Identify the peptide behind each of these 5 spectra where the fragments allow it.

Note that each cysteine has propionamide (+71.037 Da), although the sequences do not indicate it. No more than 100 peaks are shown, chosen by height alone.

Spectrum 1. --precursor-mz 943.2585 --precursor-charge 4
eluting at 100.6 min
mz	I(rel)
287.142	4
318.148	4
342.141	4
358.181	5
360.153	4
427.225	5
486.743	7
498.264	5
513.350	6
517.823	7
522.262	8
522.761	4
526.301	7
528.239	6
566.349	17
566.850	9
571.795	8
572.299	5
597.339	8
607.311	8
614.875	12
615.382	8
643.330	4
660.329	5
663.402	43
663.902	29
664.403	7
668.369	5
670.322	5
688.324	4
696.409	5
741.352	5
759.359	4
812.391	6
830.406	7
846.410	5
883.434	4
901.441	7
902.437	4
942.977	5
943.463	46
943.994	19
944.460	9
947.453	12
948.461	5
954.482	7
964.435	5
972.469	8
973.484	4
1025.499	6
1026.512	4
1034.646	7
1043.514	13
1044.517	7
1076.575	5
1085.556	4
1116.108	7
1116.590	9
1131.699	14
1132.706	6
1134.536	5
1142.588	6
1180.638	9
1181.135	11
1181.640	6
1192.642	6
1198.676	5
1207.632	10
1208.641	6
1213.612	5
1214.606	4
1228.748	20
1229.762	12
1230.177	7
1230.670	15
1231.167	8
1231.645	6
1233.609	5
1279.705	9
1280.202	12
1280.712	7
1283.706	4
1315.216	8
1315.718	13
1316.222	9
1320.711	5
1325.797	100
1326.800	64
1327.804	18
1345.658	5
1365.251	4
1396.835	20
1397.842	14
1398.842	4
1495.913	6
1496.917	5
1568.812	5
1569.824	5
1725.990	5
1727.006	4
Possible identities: unknown
Observed mass: 3769.005 Da

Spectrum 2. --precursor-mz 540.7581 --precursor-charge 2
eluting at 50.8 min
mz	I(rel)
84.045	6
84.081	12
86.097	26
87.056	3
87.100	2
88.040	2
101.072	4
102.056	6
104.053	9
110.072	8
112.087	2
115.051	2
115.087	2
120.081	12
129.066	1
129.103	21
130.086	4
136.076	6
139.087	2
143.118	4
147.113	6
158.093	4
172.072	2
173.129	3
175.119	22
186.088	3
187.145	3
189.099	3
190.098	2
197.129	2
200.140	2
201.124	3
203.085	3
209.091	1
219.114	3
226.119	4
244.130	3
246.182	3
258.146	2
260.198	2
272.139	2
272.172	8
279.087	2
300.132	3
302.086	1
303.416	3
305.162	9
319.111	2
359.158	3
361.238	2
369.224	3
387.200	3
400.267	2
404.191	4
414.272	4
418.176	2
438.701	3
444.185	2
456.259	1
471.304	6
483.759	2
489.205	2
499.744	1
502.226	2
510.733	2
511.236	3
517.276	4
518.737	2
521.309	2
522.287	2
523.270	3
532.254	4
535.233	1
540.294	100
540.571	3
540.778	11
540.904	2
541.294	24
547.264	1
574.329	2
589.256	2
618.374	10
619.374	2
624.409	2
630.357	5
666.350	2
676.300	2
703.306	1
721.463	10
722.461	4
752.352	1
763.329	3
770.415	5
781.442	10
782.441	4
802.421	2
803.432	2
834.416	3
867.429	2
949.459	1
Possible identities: no reliable match
Observed mass: 1079.502 Da

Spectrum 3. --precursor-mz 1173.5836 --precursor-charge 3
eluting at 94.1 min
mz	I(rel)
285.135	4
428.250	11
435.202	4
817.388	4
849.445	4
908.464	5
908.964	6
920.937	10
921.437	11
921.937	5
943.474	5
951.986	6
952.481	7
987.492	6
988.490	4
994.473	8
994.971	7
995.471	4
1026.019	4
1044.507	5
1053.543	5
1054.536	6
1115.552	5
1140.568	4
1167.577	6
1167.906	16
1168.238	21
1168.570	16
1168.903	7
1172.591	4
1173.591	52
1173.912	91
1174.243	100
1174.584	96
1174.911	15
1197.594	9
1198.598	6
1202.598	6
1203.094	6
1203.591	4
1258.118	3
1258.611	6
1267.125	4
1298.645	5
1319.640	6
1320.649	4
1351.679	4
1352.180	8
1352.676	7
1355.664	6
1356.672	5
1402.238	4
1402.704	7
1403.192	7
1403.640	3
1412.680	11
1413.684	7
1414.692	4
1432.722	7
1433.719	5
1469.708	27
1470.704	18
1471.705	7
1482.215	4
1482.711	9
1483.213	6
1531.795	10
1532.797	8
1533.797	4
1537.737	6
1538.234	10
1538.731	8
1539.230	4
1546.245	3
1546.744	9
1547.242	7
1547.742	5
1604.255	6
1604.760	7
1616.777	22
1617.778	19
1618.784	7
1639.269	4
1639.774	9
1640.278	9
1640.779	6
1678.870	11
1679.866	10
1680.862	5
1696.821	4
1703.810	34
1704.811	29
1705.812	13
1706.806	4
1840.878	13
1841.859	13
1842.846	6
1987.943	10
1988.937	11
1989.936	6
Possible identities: no peptide assigned
Observed mass: 3517.729 Da

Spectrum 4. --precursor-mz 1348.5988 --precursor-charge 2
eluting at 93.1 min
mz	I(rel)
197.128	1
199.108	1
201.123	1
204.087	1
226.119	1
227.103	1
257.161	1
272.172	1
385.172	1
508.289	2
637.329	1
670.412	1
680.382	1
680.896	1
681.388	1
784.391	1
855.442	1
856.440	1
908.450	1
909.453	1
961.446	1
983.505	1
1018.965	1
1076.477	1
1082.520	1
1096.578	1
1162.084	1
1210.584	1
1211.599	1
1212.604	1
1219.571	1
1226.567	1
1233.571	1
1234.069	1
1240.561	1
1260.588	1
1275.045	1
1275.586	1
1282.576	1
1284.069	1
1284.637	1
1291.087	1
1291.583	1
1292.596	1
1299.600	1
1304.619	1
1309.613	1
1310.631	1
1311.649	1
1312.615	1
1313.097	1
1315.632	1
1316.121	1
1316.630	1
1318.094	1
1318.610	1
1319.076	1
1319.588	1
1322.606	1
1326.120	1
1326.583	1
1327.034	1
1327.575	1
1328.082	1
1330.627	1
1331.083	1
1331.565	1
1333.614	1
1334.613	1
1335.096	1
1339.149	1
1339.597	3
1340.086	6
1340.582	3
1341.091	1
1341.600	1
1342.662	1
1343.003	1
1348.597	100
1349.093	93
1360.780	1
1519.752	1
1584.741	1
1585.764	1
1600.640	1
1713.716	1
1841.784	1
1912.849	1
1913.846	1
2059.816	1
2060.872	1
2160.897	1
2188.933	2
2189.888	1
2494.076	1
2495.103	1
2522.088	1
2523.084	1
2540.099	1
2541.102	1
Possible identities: no confident match
Observed mass: 2695.183 Da

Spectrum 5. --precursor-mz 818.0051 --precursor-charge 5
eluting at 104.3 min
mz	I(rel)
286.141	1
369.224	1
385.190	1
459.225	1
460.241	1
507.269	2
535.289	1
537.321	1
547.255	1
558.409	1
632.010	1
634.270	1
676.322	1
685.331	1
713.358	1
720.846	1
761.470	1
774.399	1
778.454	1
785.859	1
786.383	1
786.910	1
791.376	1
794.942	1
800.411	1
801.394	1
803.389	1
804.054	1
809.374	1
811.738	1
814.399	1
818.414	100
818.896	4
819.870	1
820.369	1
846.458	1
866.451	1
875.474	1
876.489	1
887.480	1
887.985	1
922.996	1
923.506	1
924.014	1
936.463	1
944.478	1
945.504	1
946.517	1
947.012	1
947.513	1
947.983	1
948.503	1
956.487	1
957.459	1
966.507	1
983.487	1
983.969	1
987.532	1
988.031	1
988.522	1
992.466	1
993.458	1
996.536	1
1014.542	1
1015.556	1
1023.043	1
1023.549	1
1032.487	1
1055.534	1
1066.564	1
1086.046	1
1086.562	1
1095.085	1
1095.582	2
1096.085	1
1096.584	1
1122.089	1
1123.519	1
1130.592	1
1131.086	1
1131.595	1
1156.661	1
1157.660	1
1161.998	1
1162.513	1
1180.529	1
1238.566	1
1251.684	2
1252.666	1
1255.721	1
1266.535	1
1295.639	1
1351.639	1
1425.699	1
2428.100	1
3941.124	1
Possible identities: none found
Observed mass: 4084.989 Da

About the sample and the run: The sample originates from Homo sapiens. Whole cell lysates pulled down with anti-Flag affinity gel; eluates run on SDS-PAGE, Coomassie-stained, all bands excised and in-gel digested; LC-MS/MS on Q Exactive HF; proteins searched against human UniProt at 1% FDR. The peptides come from proteins digested with trypsin. Spectra were acquired by HCD fragmentation; the instrument was Q Exactive HF.